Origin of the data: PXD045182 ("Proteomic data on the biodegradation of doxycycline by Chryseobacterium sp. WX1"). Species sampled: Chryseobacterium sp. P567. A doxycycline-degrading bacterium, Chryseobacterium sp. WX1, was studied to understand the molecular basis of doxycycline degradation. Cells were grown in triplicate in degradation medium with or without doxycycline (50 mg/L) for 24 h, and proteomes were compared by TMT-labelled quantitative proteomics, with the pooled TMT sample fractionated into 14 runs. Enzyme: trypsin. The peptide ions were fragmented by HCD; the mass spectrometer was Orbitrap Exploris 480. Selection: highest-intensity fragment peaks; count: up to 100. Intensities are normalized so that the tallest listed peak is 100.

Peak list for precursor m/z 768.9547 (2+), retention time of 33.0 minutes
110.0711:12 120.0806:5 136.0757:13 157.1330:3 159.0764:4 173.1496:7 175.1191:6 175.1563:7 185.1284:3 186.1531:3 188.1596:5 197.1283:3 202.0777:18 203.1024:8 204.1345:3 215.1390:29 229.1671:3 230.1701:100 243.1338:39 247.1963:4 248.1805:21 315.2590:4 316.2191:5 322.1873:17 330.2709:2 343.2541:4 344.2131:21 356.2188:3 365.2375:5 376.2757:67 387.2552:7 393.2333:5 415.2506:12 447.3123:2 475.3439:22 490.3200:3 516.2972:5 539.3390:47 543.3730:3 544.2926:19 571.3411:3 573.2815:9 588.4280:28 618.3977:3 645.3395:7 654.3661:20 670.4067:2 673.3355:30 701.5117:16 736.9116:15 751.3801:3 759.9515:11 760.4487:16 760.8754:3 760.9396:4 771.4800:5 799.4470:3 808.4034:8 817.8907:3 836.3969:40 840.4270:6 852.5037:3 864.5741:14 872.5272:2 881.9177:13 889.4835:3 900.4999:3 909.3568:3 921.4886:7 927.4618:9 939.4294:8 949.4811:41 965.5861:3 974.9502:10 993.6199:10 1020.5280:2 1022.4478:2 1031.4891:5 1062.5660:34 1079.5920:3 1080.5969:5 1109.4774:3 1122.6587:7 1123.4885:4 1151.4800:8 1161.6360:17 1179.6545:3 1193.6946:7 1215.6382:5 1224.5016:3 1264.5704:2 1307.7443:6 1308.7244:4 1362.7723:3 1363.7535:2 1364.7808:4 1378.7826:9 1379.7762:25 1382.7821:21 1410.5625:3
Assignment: [TMT6plex]-NAEEYILVK[TMT6plex]
Confidence: confident, 99%
Molecular formula: C65[13C]8H119N13[15N]2O20
Calculated mass: 1535.8965 Da
Precursor mass error: -1.1 ppm
Matched intensity: 51%
Bond coverage: 8 of 8
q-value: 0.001
Protein match: S9 family peptidase (EG352_11715, A0AAD1DVF7)
Location: 631-639
Order not shown by the fragments: none
Interpreted peaks:
230.1701,cleaved tag
376.2757,y1
949.4811,b6
836.3969,b5
1062.5660,b7
673.3355,b4
588.4280,y3
475.3439,y2
344.2131,b1
544.2926,b3
1161.6360,b8
760.4487,prec-17^2
701.5117,y4
864.5741,y5
136.0757,imm. Y
415.2506,b2
759.9515,prec-18^2
993.6199,y6
808.4034,a5
1193.6946,y8
645.3395,a4
387.2552,a2
1122.6587,y7
921.4886,a6
516.2972,a3
316.2191,a1